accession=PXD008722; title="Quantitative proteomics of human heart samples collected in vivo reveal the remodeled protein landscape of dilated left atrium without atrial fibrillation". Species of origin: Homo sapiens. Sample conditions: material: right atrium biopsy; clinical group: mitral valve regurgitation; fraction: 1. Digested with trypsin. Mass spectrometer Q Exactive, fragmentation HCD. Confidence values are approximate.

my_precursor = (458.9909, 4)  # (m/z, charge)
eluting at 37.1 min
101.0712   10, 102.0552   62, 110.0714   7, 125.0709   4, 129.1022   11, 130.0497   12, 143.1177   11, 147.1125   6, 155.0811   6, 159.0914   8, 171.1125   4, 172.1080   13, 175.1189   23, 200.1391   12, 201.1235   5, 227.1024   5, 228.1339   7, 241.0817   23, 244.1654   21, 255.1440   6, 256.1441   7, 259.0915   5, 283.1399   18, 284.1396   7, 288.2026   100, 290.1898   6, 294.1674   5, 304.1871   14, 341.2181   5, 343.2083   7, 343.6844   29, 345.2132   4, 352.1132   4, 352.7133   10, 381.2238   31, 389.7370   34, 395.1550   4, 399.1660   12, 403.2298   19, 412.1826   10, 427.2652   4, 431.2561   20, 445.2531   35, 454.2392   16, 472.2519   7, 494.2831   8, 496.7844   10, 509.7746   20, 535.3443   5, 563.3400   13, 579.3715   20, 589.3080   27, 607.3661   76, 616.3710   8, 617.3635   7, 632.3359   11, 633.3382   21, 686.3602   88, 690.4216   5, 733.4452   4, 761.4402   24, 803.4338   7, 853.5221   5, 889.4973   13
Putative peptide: HRVTLPGQEEPWDIR - 99%
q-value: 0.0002
Precursor neutral mass: 1831.934 Da
Order not shown by the fragments: H1-R2, V3-T4
Identified fragments: 101.07 -> Q immonium | 102.06 -> E immonium | 110.07 -> H immonium | 155.08 -> PG internal | 159.09 -> W immonium | 175.12 -> y1 | 201.12 -> VT internal | 227.10 -> EP internal | 241.08 -> EE-H2O internal | 256.14 -> PW-CO internal | 259.09 -> EE internal | 283.14 -> PGQ internal | 284.14 -> PW internal | 288.20 -> y2 | 294.17 -> b2 | 304.19 -> b5++ | 343.68 -> y5++ | 352.71 -> b6++ | 381.22 -> b7++ | 399.17 -> PWD internal | 403.23 -> y3 | 412.18 -> PGQE internal | 445.25 -> b8++ | 494.28 -> b4 | 509.77 -> b9++ | 579.37 -> a5 | 589.31 -> y4 | 607.37 -> b5 | 686.36 -> y5 | 733.45 -> a7 | 761.44 -> b7 | 889.50 -> b8